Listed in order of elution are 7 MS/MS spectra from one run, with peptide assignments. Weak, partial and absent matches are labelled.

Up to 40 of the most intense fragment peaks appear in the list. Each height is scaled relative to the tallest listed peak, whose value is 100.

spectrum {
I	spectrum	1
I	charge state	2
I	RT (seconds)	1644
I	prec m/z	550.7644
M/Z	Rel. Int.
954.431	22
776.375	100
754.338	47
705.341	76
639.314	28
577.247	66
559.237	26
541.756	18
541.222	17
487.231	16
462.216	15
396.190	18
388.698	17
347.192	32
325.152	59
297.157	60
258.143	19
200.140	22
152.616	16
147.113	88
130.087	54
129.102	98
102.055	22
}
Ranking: {"[Glu->pyro-Glu]-ENVAKDDAEK": 0.75}
Marked peaks:
147.11: y1
347.19: y3
462.22: y4
577.25: y5
705.34: y6
776.38: y7
388.70: y7++
325.15: b3
396.19: b4
639.31: b6
754.34: b7
954.43: b9
129.10: y1-H2O
130.09: y1-NH3
258.14: y2-H2O
559.24: y5-H2O
297.16: a3
541.76: parent-H2O++
200.14: int(AK)
102.06: imm(E)

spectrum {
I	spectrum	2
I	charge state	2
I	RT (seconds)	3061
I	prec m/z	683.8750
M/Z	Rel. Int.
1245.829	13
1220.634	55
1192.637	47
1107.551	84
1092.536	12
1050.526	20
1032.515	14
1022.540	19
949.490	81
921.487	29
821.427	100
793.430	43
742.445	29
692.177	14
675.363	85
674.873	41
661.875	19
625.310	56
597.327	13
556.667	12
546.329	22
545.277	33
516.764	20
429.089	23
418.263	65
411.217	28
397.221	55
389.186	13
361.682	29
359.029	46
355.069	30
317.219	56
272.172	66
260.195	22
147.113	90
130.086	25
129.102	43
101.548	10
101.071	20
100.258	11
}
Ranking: {"RSVH[Oxidation]EPVQTGLK": 0.70}
Marked peaks:
147.11: y1
260.20: y2
317.22: y3
418.26: y4
546.33: y5
742.45: y7
625.31: b5
361.68: b6++
821.43: b7
411.22: b7++
949.49: b8
1050.53: b9
1107.55: b10
1220.63: b11
129.10: y1-H2O
130.09: y1-NH3
1192.64: y11-H2O
1032.52: b9-H2O
516.76: b9-H2O++
545.28: b10-H2O++
793.43: a7
921.49: a8
1022.54: a9
674.87: parent-H2O++
675.36: parent-NH3++
101.07: imm(Q)

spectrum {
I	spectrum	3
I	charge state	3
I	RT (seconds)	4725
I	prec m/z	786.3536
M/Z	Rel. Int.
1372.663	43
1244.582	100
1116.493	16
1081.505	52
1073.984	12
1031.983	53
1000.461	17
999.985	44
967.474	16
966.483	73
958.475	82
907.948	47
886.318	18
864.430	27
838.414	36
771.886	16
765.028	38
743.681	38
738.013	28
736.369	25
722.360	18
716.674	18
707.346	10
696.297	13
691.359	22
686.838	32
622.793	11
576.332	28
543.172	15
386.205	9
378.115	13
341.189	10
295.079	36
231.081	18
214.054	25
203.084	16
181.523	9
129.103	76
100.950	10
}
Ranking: {"MM[Dioxidation]M[Oxidation]TSGQAVKYDGAFDC[Carbamidomethyl]LRK": 0.45, "M[Dioxidation]MM[Oxidation]TSGQAVKYDGAFDC[Carbamidomethyl]LRK": 0.40}
Same sequence; the site is what is uncertain.
Marked peaks, taking the likeliest candidate:
576.33: y4
691.36: y5
838.41: y6
966.48: y8
1081.51: y9
1244.58: y10
622.79: y10++
1372.66: y11
686.84: y11++
736.37: y12++
771.89: y13++
864.43: y15++
907.95: y16++
958.48: y17++
1031.98: y18++
295.08: b2
543.17: b4
886.32: b8
696.30: b12++
129.10: y1-H2O
999.99: y18-CH4SO++
378.12: b3-CH4SO

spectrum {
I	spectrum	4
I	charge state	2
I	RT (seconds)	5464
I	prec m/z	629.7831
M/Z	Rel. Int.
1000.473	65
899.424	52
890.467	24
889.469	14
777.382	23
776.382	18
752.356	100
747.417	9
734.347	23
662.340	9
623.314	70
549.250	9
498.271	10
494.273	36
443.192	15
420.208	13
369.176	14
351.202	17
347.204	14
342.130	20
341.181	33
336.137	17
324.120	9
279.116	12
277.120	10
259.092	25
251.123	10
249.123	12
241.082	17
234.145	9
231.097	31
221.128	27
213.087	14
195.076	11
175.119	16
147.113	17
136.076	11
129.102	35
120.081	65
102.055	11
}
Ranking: {"EETFEEFTAR": 0.99}
Error: +0.2 ppm
Peptide ends: one end was not made by the enzyme
Order not fixed by the main ion series: T8-A9
Marked peaks:
175.12: y1
347.20: y3
494.27: y4
623.31: y5
752.36: y6
899.42: y7
1000.47: y8
259.09: b2
734.35: y6-H2O
241.08: b2-H2O
342.13: b3-H2O
102.06: a1
231.10: a2
221.13: int(TF-CO)
249.12: int(TF)
277.12: int(FE)
120.08: imm(F)

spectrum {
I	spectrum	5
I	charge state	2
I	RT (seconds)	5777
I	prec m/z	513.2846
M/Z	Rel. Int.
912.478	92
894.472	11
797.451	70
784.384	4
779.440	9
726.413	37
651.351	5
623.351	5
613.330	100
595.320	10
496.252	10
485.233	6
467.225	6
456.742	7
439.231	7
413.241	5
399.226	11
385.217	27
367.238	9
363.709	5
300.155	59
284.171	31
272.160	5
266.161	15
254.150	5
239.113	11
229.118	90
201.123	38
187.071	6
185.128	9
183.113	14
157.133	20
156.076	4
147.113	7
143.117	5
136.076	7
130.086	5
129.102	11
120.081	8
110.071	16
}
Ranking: {"IDAIVETHK": 0.99}
Error: -0.6 ppm
Peptide ends: one end was not made by the enzyme
Order not fixed by the main ion series: V5-E6
Marked peaks:
147.11: y1
284.17: y2
385.22: y3
613.33: y5
726.41: y6
363.71: y6++
797.45: y7
399.23: y7++
912.48: y8
456.74: y8++
229.12: b2
300.16: b3
413.24: b4
129.10: y1-H2O
130.09: y1-NH3
266.16: y2-H2O
496.25: y4-H2O
595.32: y5-H2O
779.44: y7-H2O
894.47: y8-H2O
201.12: a2
272.16: a3
157.13: int(AI-CO)
185.13: int(AI)
187.07: int(DA)
239.11: int(TH)
467.23: int(VETH)
110.07: imm(H)

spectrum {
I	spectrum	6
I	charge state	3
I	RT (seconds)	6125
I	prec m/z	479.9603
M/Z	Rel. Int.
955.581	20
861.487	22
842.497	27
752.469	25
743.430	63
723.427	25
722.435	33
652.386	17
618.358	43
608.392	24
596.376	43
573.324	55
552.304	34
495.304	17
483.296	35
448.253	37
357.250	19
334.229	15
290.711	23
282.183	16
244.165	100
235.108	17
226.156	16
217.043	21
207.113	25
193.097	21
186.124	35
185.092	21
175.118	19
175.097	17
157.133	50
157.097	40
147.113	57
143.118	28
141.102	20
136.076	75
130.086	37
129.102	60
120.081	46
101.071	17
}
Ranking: {"SPIK[Carbamidomethyl]IVGLSELPK": 0.65, "[Carbamidomethyl]-SPIKIVGLSELPK": 0.05}
Same sequence; the site is what is uncertain.
Marked peaks, taking the likeliest candidate:
147.11: y1
244.17: y2
357.25: y3
573.32: y5
743.43: y7
842.50: y8
955.58: y9
185.09: b2
483.30: b4
596.38: b5
752.47: b7
129.10: y1-H2O
130.09: y1-NH3
226.16: y2-H2O
157.10: a2

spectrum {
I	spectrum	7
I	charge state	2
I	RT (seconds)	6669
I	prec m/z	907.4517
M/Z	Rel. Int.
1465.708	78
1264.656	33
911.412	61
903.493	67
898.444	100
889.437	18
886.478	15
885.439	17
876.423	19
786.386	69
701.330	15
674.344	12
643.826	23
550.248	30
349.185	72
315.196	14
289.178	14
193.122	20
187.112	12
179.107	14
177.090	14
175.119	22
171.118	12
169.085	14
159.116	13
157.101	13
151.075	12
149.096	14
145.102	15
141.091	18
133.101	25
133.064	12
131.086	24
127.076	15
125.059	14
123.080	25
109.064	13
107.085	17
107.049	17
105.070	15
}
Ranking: unknown

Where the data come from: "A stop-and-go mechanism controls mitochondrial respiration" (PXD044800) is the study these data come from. The sample originates from Saccharomyces cerevisiae. Sample details: material: mitochondria. Protease used: trypsin. Note that the instrument was Orbitrap Exploris 480.